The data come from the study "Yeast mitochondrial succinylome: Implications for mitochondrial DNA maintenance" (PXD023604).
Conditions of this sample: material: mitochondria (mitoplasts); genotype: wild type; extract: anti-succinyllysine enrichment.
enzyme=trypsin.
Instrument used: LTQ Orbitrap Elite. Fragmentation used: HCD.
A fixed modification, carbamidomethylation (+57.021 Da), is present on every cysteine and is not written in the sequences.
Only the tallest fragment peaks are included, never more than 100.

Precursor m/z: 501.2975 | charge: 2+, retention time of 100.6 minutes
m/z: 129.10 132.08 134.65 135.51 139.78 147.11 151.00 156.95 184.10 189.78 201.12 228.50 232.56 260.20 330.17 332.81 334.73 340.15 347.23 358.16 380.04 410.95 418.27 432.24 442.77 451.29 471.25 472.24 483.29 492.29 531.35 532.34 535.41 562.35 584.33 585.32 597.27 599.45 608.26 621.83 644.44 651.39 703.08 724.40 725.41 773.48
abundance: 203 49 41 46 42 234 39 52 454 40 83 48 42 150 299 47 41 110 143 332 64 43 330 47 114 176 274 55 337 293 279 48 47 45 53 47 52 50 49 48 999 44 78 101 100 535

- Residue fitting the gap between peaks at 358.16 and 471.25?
  Between the peaks lies a gap of 113.09, matching leucine or isoleucine (L/I), for which the residue mass is 113.08.

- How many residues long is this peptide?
  8 residues.

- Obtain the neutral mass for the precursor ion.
  1000.580 Da [(m/z − 1.00728) × 2].

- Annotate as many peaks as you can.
  * 129.10 = y1-H2O
* 147.11 = y1
* 201.12 = a1
* 260.20 = y2
* 330.17 = a2
* 340.15 = b2-H2O
* 347.23 = y3
* 358.16 = b2
* 418.27 = y4
* 471.25 = b3
* 492.29 = prec-H2O++
* 531.35 = y5
* 584.33 = b4
* 644.44 = y6
* 773.48 = y7

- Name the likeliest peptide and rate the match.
  K[+100.0160]ELLASLK
Est. probability: 90%

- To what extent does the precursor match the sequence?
  We calculate m/z 501.2975, so the error is 0.0 ppm.

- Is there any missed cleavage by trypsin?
  It has none.

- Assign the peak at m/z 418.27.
  That peak, m/z 418.27, is y4: the last 4 residues (ASLK), charge 1+.